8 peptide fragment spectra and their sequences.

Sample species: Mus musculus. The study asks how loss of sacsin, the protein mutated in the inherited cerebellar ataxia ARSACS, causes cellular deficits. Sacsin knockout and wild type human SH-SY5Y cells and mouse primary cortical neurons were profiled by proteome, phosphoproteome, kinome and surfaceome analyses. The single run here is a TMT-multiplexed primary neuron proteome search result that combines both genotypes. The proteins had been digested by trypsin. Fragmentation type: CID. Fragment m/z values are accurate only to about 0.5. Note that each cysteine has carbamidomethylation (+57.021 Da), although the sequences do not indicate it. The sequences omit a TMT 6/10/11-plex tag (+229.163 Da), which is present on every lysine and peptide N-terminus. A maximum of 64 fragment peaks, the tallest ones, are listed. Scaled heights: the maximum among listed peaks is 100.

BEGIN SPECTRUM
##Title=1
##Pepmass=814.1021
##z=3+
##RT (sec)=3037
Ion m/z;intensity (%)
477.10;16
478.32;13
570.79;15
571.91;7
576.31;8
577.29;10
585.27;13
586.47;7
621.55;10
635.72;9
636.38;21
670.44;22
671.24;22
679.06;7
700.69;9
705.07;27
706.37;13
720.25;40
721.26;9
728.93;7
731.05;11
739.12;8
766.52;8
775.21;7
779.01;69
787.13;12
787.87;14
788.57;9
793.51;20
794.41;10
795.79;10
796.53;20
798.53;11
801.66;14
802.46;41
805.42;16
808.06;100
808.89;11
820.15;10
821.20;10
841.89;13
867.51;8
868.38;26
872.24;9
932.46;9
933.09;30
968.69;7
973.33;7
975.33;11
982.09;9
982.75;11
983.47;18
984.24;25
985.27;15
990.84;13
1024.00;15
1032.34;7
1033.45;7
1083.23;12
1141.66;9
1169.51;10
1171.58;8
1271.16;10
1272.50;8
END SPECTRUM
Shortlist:
* GAIVQGGYGHTSVYDEVTK picked at isotope +1 - confident
Bond coverage: 6 of 18
Assigned peaks: 477.10 -> y2, 576.31 -> y3, 585.27 -> b10^2+ or y8^2+, 635.72 -> y9^2+ or b11^2+, 679.06 -> b12^2+, 720.25 -> b13-H2O^2+ or b13-NH3^2+, 728.93 -> b13^2+, 808.06 -> p-H2O^3+, 820.15 -> y5, 932.46 -> b16^2+, 975.33 -> b8, 982.09 -> b17^2+, 983.47 -> y6, 1169.51 -> y8 or b10

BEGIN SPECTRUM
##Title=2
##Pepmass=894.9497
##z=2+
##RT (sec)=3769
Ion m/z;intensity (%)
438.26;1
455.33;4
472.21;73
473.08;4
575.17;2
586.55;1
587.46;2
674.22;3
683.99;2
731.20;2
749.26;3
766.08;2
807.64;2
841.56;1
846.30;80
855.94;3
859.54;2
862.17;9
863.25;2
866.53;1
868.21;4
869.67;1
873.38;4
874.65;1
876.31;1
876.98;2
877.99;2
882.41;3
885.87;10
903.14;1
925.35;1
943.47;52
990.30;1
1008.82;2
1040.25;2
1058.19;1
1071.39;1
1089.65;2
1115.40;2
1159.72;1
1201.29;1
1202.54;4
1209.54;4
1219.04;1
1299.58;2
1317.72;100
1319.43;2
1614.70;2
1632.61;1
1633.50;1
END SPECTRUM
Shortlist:
* SGGGSVGN[Deamidated]GSVLDPAER - confident
Bond coverage: 5 of 16
Assigned peaks: 455.33 -> y4-NH3, 472.21 -> y4, 473.08 -> y4 isotope, 674.22 -> b6, 731.20 -> b7, 846.30 -> b8, 868.21 -> y8-H2O, 885.87 -> p-H2O^2+, 943.47 -> y9, 1040.25 -> y10-H2O, 1202.54 -> b12, 1317.72 -> b13

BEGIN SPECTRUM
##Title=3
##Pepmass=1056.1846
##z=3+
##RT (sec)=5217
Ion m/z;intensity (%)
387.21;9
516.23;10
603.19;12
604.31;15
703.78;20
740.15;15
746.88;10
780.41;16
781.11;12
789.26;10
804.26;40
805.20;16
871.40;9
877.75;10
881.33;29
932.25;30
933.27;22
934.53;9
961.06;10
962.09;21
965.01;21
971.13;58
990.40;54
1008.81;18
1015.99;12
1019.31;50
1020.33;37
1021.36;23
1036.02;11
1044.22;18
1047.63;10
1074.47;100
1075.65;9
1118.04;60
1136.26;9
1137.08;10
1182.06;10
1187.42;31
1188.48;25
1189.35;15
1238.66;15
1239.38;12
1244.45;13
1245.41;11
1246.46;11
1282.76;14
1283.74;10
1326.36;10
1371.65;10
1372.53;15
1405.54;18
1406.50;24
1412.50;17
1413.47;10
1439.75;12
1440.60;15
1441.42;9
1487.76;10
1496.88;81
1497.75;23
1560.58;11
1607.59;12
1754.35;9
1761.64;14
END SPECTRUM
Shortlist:
* NPYSLGASPAGPAFGGSPATSMEDASEVIR picked at isotope +1 - probable
Bond coverage: 16 of 29
Assigned peaks: 387.21 -> y3, 516.23 -> y4, 603.19 -> y5, 746.88 -> y14^2+, 780.41 -> b14^2+, 789.26 -> y7, 804.26 -> b5, 805.20 -> b5 isotope, 877.75 -> y17^2+, 881.33 -> b17^2+, 932.25 -> b7, 933.27 -> b7 isotope, 965.01 -> b19^2+, 990.40 -> y20^2+, 1019.31 -> b8, 1020.33 -> b8 isotope, 1074.47 -> y22^2+, 1136.26 -> y10, 1187.42 -> b10, 1188.48 -> b10 isotope, 1244.45 -> b11, 1245.41 -> b11 isotope, 1405.54 -> y13, 1412.50 -> b13, 1413.47 -> b13 isotope, 1439.75 -> b28^2+

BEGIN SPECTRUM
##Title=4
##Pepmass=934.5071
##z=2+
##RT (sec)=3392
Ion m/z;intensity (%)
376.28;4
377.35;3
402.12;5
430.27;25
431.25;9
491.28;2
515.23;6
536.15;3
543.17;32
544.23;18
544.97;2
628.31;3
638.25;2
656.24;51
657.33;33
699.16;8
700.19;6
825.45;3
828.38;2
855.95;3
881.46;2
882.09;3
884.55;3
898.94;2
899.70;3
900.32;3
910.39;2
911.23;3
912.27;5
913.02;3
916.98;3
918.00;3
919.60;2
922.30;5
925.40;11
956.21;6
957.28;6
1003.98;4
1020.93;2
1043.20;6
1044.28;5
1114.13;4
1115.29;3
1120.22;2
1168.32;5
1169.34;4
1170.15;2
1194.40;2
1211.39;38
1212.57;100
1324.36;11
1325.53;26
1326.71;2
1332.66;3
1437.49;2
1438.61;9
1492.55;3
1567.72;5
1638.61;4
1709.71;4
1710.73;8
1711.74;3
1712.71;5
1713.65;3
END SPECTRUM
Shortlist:
* AEILPASGAEYCK picked at isotope +1 - confident
Bond coverage: 9 of 12
Assigned peaks: 376.28 -> y1, 402.12 -> a2, 430.27 -> b2, 431.25 -> b2 isotope, 515.23 -> a3, 536.15 -> y2, 543.17 -> b3, 628.31 -> a4, 638.25 -> b4-H2O, 656.24 -> b4, 699.16 -> y3, 828.38 -> y4, 911.23 -> b7, 956.21 -> y6, 1043.20 -> y7, 1168.32 -> b10, 1169.34 -> b10 isotope, 1194.40 -> y9-NH3, 1211.39 -> y9, 1324.36 -> y10, 1437.49 -> y11

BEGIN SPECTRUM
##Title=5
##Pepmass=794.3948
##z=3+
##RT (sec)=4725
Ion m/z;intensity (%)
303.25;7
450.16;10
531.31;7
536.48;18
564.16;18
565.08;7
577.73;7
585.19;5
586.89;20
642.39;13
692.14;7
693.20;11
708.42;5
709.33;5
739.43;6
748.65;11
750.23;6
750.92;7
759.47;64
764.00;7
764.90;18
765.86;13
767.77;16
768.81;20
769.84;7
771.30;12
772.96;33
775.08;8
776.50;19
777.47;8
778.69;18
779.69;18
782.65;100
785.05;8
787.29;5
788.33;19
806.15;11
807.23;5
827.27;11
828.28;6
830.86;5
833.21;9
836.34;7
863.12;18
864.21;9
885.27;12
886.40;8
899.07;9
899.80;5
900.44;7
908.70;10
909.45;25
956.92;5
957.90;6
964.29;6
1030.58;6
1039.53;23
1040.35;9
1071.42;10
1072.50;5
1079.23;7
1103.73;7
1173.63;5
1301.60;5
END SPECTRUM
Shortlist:
* LLESVNWTEDTGNQNFQR picked at isotope +1 - probable
* LLESVN[Deamidated]WTEDTGNQNFQR - unlikely
A deamidated peptide is hard to tell from a heavier isotope of the unmodified one.
Bond coverage: 12 of 17
Assigned peaks for the leading candidate: 450.16 -> y3, 564.16 -> y4, 565.08 -> y4 isotope, 585.19 -> b3, 642.39 -> b9-H2O^2+, 692.14 -> y5, 748.65 -> y12^2+, 750.23 -> b11-H2O^2+, 759.47 -> b11^2+, 771.30 -> b5, 778.69 -> b12-H2O^2+, 806.15 -> y6, 807.23 -> y6 isotope, 863.12 -> y7, 864.21 -> y7 isotope, 885.27 -> b6, 886.40 -> b6 isotope, 899.80 -> b14-H2O^2+, 908.70 -> b14^2+, 956.92 -> b15-H2O^2+, 964.29 -> y8, 1039.53 -> b16^2+, 1071.42 -> b7, 1072.50 -> b7 isotope, 1079.23 -> y9, 1301.60 -> b9

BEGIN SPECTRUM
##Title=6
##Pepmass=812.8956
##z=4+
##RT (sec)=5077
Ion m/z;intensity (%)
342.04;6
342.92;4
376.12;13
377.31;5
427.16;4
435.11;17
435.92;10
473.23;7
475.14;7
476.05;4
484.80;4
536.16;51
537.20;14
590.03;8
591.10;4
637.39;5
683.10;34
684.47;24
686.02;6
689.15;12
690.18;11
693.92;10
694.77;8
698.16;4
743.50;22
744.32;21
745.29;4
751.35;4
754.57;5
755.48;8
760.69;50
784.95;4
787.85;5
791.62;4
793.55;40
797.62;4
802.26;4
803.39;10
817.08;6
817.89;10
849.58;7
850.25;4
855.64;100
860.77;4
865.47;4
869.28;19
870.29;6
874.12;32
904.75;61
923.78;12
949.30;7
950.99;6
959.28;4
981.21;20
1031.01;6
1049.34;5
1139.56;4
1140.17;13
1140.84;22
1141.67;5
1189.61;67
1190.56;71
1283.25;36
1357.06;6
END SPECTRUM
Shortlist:
* QFPCYTQQILTEHCNEVWFCK picked at isotope +2 - probable
Bond coverage: 5 of 20
Assigned peaks: 342.04 -> y3^2+, 376.12 -> y1, 435.11 -> y4^2+, 484.80 -> y5^2+, 536.16 -> y2, 537.20 -> y2 isotope, 683.10 -> y3, 869.28 -> y4, 870.29 -> y4 isotope, 1140.17 -> b16^2+, 1189.61 -> b17^2+

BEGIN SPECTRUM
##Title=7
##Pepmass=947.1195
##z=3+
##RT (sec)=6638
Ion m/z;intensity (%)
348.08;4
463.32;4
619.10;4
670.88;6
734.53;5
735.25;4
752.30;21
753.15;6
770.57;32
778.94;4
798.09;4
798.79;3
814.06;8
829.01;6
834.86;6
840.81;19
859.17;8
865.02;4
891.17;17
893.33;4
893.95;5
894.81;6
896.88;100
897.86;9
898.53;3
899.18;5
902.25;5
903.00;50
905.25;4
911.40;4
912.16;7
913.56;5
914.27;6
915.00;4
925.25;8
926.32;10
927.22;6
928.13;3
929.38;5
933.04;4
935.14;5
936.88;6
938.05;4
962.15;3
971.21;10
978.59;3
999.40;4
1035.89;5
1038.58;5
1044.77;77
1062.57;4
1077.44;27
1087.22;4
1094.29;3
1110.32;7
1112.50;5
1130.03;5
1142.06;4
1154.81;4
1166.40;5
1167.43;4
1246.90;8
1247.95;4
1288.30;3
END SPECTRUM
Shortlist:
* STFFNVLTNSQASAENFPFCTID - probable
Bond coverage: 5 of 22
Assigned peaks: 348.08 -> y3, 752.30 -> y6, 753.15 -> y6 isotope, 770.57 -> b12^2+, 971.21 -> b16^2+, 1038.58 -> b7, 1044.77 -> b17^2+, 1246.90 -> b20^2+

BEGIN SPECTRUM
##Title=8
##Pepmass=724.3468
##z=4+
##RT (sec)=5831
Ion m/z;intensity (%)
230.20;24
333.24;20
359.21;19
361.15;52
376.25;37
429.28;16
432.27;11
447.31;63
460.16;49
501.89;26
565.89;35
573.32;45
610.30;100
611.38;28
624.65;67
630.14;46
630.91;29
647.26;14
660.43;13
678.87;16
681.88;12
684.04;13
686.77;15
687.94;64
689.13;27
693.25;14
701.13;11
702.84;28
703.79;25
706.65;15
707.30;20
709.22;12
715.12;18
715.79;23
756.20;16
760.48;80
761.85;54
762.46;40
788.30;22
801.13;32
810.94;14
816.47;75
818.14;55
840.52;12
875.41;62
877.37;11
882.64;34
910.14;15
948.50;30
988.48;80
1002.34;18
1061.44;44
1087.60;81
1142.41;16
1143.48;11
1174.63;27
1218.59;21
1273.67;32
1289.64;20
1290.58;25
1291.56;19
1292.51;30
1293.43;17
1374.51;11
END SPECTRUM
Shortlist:
* EPTMQWQEDPEPEDENVYAK picked at isotope +1 - confident
Bond coverage: 11 of 19
Assigned peaks: 359.21 -> b1, 376.25 -> y1, 429.28 -> y2-H2O, 447.31 -> y2, 501.89 -> b6^2+, 610.30 -> y3, 611.38 -> y3 isotope, 647.26 -> y9^2+, 660.43 -> a4, 702.84 -> y10-H2O^2+, 709.22 -> y4, 760.48 -> y11^2+, 788.30 -> a5, 801.13 -> b11^2+, 816.47 -> b5, 818.14 -> y12^2+, 840.52 -> b12-H2O^2+, 882.64 -> y13^2+, 1002.34 -> b6, 1142.41 -> b17^2+, 1374.51 -> b9